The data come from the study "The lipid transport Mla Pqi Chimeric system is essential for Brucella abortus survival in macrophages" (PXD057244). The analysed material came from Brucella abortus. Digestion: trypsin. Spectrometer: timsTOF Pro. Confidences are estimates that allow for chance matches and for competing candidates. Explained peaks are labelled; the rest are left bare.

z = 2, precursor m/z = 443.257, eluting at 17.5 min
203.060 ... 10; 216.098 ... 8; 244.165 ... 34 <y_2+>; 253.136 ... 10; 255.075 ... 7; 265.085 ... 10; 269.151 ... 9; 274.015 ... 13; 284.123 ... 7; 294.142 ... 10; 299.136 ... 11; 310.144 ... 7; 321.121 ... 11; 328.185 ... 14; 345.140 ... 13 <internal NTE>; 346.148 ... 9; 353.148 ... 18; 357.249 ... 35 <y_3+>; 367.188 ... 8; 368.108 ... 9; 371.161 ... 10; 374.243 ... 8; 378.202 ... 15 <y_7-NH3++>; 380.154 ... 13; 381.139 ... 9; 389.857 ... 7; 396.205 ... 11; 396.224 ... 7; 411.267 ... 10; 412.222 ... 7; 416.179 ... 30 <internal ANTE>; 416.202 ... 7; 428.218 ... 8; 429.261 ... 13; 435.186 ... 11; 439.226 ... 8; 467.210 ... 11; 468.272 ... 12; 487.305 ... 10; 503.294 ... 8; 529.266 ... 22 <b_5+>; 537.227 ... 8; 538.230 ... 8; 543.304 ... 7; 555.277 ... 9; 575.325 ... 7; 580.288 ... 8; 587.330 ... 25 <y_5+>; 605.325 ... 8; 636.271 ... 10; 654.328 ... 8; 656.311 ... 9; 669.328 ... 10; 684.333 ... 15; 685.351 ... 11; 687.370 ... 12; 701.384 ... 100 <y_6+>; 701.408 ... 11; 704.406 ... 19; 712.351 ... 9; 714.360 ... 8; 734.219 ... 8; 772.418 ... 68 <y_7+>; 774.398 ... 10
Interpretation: LANTELPK
How sure: very strong, 99%
Could also be: -
Modified residues: none
Elemental formula: C39H68N10O13
Bond coverage: 5 of 7
Protein: Acyl-CoA dehydrogenase family protein (BruAb2_0626, Q577Z7)
Residues: 67-74
Order not shown by the fragments: T4-E5, P7-K8